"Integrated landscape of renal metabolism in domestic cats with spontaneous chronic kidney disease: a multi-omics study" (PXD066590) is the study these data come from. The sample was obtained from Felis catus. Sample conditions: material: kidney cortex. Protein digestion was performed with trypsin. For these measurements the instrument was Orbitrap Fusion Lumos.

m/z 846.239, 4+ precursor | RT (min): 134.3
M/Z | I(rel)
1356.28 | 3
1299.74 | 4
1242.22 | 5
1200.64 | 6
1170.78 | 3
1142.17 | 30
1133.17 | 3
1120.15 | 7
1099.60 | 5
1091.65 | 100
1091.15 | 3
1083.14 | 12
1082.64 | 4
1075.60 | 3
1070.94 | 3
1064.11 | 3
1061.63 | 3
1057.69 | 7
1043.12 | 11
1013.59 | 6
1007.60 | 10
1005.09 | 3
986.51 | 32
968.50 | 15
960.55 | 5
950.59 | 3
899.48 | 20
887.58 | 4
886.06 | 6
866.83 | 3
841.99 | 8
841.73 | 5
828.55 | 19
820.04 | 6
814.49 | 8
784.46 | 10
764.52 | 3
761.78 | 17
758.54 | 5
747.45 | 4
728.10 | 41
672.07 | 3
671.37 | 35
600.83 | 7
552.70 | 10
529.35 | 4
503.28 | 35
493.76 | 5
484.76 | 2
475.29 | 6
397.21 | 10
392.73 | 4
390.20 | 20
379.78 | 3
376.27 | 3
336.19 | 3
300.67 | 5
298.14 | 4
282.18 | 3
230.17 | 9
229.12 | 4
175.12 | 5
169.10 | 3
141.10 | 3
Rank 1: [TMT6plex]-C[Carbamidomethyl]IPALDSITPANEDQK[TMT6plex]IGIEIIK[TMT6plex]R
Certainty: secure
Chemical formula: C141[13C]12H260N35[15N]3O44S | Protein match: 60 kDa heat shock protein, mitochondrial (A0ABI7YC12) | Protein positions: 437-460 | Organism: Felis catus | Neutral mass: 3380.927 Da | Residues whose order the peaks leave open: P3-A4, G18-I19, I21-K23
Assignments: 175.12 [y(1)], 758.54 [y(4)], 379.78 [y(4)(2+)], 887.58 [y(5)], 1057.69 [y(7)], 529.35 [y(7)(2+)], 1170.78 [y(8)], 764.52 [y(9)(2+)], 828.55 [y(10)(2+)], 552.70 [y(10)(3+)], 886.06 [y(11)(2+)], 950.59 [y(12)(2+)], 1007.60 [y(13)(2+)], 672.07 [y(13)(3+)], 1043.12 [y(14)(2+)], 1091.65 [y(15)(2+)], 728.10 [y(15)(3+)], 1142.17 [y(16)(2+)], 761.78 [y(16)(3+)], 1242.22 [y(18)(2+)], 1299.74 [y(19)(2+)], 866.83 [y(19)(3+)], 1356.28 [y(20)(2+)], 960.55 [y(22)(3+)], 390.20 [b(1)], 503.28 [b(2)], 671.37 [b(4)], 784.46 [b(5)], 899.48 [b(6)], 986.51 [b(7)], 1099.60 [b(8)], 1200.64 [b(9)], 820.04 [y(10)-17(2+)], 1082.64 [y(15)-18(2+)], 1083.14 [y(15)-17(2+)], 1133.17 [y(16)-18(2+)], 968.50 [b(7)-18], 475.29 [a(2)], 841.73 [precursor-18(4+)], 841.99 [precursor-17(4+)], 141.10 [int(PA-28)], 169.10 [int(PA)], 229.12 [int(LD)], 282.18 [int(IPA)], 397.21 [int(PALD)], 230.17 [cleaved tag]